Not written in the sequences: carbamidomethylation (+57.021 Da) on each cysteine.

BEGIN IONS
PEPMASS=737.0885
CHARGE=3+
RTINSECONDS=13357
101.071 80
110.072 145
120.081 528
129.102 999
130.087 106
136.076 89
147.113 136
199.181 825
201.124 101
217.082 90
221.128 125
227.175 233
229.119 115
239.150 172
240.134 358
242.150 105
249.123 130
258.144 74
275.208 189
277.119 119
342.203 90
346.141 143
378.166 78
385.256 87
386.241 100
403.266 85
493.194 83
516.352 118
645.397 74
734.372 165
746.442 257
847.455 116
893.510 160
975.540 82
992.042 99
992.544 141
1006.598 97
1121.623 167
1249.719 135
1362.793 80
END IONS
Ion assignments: 101.071 = Q immonium; 120.081 = F immonium; 129.102 = y1-H2O; 130.087 = y1-NH3; 147.113 = y1; 199.181 = a2; 201.124 = LD-CO internal; 217.082 = DT internal; 221.128 = TF-CO internal; 227.175 = b2; 229.119 = LD internal; 240.134 = EK-H2O internal; 242.150 = LQ internal; 249.123 = TF internal; 258.144 = EK internal; 275.208 = y2; 277.119 = FE internal; 342.203 = b3; 378.166 = TFE internal; 385.256 = y3-H2O; 386.241 = y3-NH3; 403.266 = y3; 493.194 = DTFE internal; 516.352 = y4; 645.397 = y5; 746.442 = y6; 847.455 = b7; 893.510 = y7; 992.042 = y16(2+); 992.544 = y16(2+) iso1; 1006.598 = y8; 1121.623 = y9; 1249.719 = y10; 1362.793 = y11
Possible sequences:
1) ILDTFEKLKDLFTELQKK - confident
Mods: none
Monoisotopic mass: 2208.2406 Da
Matched intensity: 89%
From protein: Integrin alpha-L (ITGAL, P20701)
Residues: 313-330
Organism: Homo sapiens
Order not shown by the fragments: T4-K7

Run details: Species sampled: Homo sapiens. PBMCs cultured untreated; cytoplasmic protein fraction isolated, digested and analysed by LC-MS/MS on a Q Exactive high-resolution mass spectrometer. Sample details: material: peripheral blood mononuclear cells; treatment: untreated control; extract: cytoplasmic proteins; method: LC-MS/MS, Q Exactive. Proteins were digested with trypsin. For these spectra the fragmentation method was HCD.